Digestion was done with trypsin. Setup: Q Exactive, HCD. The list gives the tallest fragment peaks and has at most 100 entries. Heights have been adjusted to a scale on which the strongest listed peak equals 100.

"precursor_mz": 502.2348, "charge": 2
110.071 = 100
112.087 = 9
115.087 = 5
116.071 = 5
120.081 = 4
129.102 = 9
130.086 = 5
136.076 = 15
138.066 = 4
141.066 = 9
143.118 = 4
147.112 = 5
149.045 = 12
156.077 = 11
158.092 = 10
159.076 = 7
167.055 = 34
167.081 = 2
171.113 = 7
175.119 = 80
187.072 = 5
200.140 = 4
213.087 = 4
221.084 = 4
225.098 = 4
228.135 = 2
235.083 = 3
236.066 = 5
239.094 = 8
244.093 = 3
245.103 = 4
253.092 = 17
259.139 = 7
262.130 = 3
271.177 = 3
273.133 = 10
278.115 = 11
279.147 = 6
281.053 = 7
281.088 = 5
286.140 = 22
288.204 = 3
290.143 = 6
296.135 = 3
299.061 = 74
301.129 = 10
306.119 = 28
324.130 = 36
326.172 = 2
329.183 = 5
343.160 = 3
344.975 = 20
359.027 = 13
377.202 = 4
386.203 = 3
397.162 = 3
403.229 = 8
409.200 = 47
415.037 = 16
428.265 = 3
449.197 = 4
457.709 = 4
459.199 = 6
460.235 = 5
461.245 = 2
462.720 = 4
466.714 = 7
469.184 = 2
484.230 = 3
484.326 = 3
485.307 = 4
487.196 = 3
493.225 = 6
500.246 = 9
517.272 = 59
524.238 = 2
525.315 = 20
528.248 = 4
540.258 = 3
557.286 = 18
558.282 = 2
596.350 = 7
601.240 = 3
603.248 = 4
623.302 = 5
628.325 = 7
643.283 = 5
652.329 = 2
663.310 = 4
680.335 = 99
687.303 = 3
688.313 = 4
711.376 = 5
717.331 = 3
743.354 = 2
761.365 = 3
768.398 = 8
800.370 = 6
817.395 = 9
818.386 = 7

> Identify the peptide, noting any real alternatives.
{"ADHYNIDR": "99%"}

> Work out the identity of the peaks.
110.071,imm. H
112.087,imm. R-NH3
136.076,imm. Y
158.092,y1-NH3
159.076,a2
175.119,y1
187.072,b2
200.140,int NI-CO
225.098,int DH-CO
228.135,int NI
253.092,int DH
259.139,y4++
273.133,int HY-CO
278.115,int YN
290.143,y2
296.135,a3
301.129,int HY
306.119,b3-H2O
324.130,b3
343.160,int NID
386.203,y3-NH3
403.229,y3
409.200,y6++
457.709,y7-H2O++
459.199,a4
466.714,y7++
469.184,b4-H2O
487.196,b4
493.225,p-H2O++
500.246,y4-NH3
517.272,y4
601.240,b5
663.310,y5-NH3
680.335,y5
800.370,y6-NH3
817.395,y6

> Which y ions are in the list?
y1, y2, y3, y4, y5, y6 and y7.